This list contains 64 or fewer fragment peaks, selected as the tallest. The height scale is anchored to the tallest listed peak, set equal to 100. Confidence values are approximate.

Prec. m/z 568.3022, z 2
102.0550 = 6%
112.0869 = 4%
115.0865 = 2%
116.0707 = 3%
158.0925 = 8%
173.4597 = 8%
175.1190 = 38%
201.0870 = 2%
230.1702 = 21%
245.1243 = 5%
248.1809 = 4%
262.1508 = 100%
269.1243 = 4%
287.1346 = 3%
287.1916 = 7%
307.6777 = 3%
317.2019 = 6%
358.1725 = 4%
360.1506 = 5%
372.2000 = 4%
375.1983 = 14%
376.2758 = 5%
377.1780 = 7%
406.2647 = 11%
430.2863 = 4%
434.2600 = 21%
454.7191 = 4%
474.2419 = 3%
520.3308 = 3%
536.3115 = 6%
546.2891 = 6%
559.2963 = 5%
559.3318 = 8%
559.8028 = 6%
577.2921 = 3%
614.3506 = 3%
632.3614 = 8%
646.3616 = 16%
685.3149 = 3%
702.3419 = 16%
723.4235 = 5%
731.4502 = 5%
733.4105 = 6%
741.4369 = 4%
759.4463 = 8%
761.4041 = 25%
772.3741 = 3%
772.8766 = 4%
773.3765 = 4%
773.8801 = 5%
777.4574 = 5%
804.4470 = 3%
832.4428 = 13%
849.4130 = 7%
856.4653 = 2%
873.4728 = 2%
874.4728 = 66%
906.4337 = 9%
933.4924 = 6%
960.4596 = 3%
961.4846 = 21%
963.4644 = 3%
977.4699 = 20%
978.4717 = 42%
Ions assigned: y1 +R = 175.1190, y3 +AE = 375.1983, y6 +PTE = 702.3419, y7 +F = 849.4130, b1 +[+229.1629]-G = 287.1916, b2 +F = 434.2600, b4 +PT = 632.3614, b5 +E = 761.4041, b6 +A = 832.4428, b7 +E = 961.4846, y1-NH3 = 158.0925, y2-NH3 = 287.1346, y3-NH3 = 358.1725, y6-NH3 = 685.3149, b4-H2O = 614.3506, a2 = 406.2647, a5 = 733.4105, a6 = 804.4470, a7 = 933.4924, precursor-H2O^2 = 559.2963, immonium E = 102.0550, immonium R-NH3 = 112.0869, tag ion = 230.1702, precursor-H2O^2+i = 559.8028
Top candidate: [+229.1629]-GFPTEAER - secure
Chemical formula: C47[13C]4H79N12[15N]O16 | Monoisotopic mass: 1134.5872 Da | Explained intensity: 39% | Protein: Tetratricopeptide repeat protein 27 (TTC27, Q6P3X3) | Protein positions: 11-18 | Order taken from the database: P3-T4

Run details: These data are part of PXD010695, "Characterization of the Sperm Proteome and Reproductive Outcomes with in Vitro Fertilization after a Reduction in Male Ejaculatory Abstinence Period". Species: Homo sapiens. Experimental condition: material: sperm from semen; clinical group: normal. Proteins were digested with trypsin. Fragmentation: HCD; instrument: Orbitrap Fusion.